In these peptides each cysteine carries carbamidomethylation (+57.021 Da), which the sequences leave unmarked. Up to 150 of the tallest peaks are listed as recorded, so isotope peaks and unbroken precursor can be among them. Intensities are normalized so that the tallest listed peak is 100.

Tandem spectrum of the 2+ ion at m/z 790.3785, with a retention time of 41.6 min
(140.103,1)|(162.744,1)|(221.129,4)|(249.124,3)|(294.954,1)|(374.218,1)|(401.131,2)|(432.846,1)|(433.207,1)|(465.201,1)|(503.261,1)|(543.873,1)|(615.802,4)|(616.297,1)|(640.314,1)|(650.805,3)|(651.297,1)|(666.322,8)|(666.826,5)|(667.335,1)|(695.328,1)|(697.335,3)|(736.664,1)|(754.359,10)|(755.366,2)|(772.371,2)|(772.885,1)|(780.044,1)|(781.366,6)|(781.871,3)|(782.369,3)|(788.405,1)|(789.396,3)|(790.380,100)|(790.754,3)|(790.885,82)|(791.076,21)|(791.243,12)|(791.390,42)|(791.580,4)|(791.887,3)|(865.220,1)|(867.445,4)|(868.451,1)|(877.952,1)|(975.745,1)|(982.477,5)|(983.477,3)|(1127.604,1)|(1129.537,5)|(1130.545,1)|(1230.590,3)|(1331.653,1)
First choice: TFTTFDLGGHEQAR 99%
Modifications: none | Chemical formula: C69H102N20O23 | Precursor mass error: -0.1 ppm | Protein match: Small COPII coat GTPase SAR1A (SAR1A, Q9NR31) | Position in protein: 70-83 | Taxon: Homo sapiens | Order taken from the database: T1-F2, Q12-R14
Labelled peaks: [(790.380, "p^2+"), (790.885, "p^2+ 13C"), (791.390, "p^2+ 13C2"), (754.359, "y7"), (666.322, "y12^2+"), (781.366, "p-18^2+"), (666.826, "y12^2+ 13C"), (1129.537, "y10"), (982.477, "y9"), (867.445, "y8"), (221.129, "a2"), (615.802, "y11^2+"), (791.887, "p^2+ 13C3"), (781.871, "p-18^2+ 13C"), (983.477, "y9 13C"), (249.124, "b2"), (782.369, "p-18^2+ 13C2"), (697.335, "y6"), (1230.590, "y11"), (755.366, "y7 13C"), (868.451, "y8 13C"), (1130.545, "y10 13C"), (1331.653, "y12"), (640.314, "y5"), (374.218, "y3"), (465.201, "internal-TTFD"), (433.207, "b4-18"), (503.261, "y4")]

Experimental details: The sample is from Homo sapiens. Fragment ions were generated by HCD.